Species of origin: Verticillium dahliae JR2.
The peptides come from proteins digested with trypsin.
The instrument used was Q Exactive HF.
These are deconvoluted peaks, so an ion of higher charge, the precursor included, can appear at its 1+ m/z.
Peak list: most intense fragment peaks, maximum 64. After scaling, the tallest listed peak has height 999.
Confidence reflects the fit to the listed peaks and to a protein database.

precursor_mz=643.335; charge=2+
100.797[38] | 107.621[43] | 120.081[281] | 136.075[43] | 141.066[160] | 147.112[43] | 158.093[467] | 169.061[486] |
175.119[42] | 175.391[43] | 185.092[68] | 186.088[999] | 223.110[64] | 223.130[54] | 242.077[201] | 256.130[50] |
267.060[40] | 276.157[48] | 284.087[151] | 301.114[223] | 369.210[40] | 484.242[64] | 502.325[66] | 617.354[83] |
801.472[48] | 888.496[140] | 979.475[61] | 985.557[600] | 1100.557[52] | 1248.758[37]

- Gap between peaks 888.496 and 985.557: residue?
  It works out to 97.061, which fits proline (P) (residue mass 97.053).

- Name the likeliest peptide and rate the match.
  NADPSAIDLLEK, 99%

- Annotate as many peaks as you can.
  186.088 b2, 985.557 y9, 169.061 b2-NH3, 158.093 a2, 301.114 b3, 284.087 b3-NH3, 888.496 y8, 617.354 y5, 185.092 internal PS, 502.325 y4, 484.242 internal PSAID, 256.130 internal PSA, 276.157 y2, 801.472 y7, 147.112 y1, 369.210 internal PSAI

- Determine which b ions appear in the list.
  b2 and b3.